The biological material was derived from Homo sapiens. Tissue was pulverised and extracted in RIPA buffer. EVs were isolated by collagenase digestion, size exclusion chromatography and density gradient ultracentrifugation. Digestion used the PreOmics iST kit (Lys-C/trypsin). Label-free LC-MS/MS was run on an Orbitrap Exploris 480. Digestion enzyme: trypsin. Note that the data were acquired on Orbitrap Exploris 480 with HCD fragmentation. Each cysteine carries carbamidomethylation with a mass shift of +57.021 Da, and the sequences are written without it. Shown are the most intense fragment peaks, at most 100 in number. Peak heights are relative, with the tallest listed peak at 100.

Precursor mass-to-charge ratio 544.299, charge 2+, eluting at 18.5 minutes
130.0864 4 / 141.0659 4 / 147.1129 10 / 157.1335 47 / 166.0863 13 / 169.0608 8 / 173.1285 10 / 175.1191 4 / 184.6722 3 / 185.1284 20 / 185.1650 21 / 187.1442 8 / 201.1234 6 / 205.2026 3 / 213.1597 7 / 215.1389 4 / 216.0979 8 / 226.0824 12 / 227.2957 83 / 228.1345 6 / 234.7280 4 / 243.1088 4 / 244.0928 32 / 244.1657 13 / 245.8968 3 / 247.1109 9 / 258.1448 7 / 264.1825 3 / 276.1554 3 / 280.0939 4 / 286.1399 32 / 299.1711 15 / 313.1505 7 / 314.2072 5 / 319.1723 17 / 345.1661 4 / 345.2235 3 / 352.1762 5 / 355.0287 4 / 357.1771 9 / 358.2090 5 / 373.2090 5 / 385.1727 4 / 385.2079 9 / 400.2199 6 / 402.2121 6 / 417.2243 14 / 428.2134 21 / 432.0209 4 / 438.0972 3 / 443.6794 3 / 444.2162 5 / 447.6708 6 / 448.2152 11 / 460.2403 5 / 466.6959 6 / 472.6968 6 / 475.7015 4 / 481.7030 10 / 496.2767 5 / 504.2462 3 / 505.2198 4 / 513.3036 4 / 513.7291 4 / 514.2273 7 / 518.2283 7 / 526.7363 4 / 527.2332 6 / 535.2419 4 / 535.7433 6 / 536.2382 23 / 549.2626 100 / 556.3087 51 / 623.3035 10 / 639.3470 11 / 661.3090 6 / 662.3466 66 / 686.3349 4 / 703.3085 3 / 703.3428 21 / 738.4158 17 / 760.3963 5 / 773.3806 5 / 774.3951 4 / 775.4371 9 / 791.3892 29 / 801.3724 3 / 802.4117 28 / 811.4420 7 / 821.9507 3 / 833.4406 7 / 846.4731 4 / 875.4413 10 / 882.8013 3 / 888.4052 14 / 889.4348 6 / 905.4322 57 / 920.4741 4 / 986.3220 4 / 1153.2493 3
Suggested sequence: VITIM[+15.9949]QNPR (prob. 15%) or VITIMQNP[+15.9949]R (prob. 10%)
The site of the modification is ambiguous.
Fragment matches (best match):
  185.1650 a(2)
  875.4413 y(7)
  811.4420 y(7)-CH4SO
  213.1597 b(2)
  661.3090 y(5)
  314.2072 b(3)
  175.1191 y(1)
  774.3951 y(6)